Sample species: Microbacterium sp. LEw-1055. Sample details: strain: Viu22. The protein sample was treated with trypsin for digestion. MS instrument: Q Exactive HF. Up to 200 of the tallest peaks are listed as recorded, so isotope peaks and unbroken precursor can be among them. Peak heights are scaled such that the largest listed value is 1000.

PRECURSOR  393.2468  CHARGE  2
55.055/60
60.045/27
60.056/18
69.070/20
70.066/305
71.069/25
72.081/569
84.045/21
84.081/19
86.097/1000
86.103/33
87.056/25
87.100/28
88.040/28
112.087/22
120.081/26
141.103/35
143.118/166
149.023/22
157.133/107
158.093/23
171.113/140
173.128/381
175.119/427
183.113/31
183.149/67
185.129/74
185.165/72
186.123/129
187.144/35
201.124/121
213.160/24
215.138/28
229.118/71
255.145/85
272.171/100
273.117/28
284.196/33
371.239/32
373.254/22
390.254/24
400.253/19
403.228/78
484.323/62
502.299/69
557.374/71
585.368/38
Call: SLTLVPR
Conf.: 99%
Modified residues: none
Elemental formula: C35H64N10O10
Mass error: -2.1 ppm
Intensity explained: 71%
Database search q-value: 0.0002
Stretches of unproven order: S1-L2
Assignments:
m/z 175.119: y1 +R
m/z 272.171: y2 +P
m/z 371.239: y3 +V
m/z 484.323: y4 +L
m/z 585.368: y5 +T
m/z 201.124: b2 +SL
m/z 158.093: y1-NH3
m/z 255.145: y2-NH3
m/z 183.113: b2-H2O
m/z 60.045: a1
m/z 173.128: a2
m/z 185.165: LV-CO internal
m/z 187.144: LT-CO internal
m/z 213.160: LV internal
m/z 215.138: LT internal
m/z 70.066: imm P
m/z 72.081: imm V
m/z 86.097: imm L/I
m/z 112.087: imm R-NH3
m/z 71.069: imm P isotope
m/z 87.100: imm L/I isotope